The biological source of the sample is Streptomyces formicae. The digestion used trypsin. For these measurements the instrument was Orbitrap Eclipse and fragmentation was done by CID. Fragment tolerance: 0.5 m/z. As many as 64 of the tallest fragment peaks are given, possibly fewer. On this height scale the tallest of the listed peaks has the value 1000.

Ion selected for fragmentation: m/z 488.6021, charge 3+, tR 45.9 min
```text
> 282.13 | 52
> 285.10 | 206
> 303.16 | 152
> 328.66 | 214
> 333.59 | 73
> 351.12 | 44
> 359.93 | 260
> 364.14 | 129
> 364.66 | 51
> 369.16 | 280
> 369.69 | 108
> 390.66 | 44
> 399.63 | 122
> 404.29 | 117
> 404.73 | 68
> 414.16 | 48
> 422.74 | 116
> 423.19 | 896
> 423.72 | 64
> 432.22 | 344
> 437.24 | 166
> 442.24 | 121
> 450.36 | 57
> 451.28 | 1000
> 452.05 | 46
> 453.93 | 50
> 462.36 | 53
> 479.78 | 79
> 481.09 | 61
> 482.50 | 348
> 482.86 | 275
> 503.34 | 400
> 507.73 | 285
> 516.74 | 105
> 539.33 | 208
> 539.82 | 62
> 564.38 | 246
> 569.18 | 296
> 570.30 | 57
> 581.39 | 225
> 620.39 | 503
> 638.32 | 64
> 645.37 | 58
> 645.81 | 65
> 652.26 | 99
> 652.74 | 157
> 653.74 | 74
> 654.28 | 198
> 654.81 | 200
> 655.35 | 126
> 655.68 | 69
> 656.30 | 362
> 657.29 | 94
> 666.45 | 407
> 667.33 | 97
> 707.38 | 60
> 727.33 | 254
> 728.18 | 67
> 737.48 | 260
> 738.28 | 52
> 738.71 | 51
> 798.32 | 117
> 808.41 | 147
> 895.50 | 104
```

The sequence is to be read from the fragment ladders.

With m/z 488.6021 and charge 3+, the precursor has a neutral mass of 1462.784 Da.

Reading from the C-terminal end, the y series starts at water plus a proton (19.018):
y 303.16: +284.14 = a gap that may be F + H, or H + M(+15.99), or Q + R (this step gives no order)
y 432.22: +129.06 = E
y 569.18: +136.96 = H
y 656.30: +87.12 = S
y 727.33: +71.03 = A
y 798.32: +70.99 = A
Going from the last y ion to the whole peptide (MH+): 665.47 = a stretch that the mass alone does not identify

In the b series, reading runs from the N-terminus and begins at a proton (1.007):
b1 404.29: +403.28 = V with the terminal +304.21
b2 503.34: +99.05 = V
b3 666.45: +163.11 = Y
b4 737.48: +71.03 = A
b5 808.41: +70.93 = A
b6 895.50: +87.09 = S

From these steps alone: [TMTpro]-VVYAASHE<284.14>.

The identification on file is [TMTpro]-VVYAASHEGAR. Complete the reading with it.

284.14: GAR, 284.160 by calculation
Peptide mass: 1462.785 Da (calculated).

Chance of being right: 0.99
Ion assignments:
* 303.16 = y3
* 432.22 = y4
* 569.18 = y5
* 656.30 = y6
* 328.66 = y6(2+)
* 727.33 = y7
* 364.14 = y7(2+)
* 798.32 = y8
* 399.63 = y8(2+)
* 404.29 = b1
* 503.34 = b2
* 666.45 = b3
* 737.48 = b4
* 808.41 = b5
* 404.73 = b5(2+)
* 895.50 = b6
* 516.74 = b7(2+)
* 581.39 = b8(2+)
* 645.37 = b10(2+)
* 414.16 = y4-H2O
* 507.73 = b7-H2O(2+)
* 285.10 = y5(2+) or y3-H2O
* 482.50 = p-H2O(3+)
* 570.30 = y5 M+1
* 657.29 = y6 M+1
* 667.33 = b3 M+1
* 728.18 = y7 M+1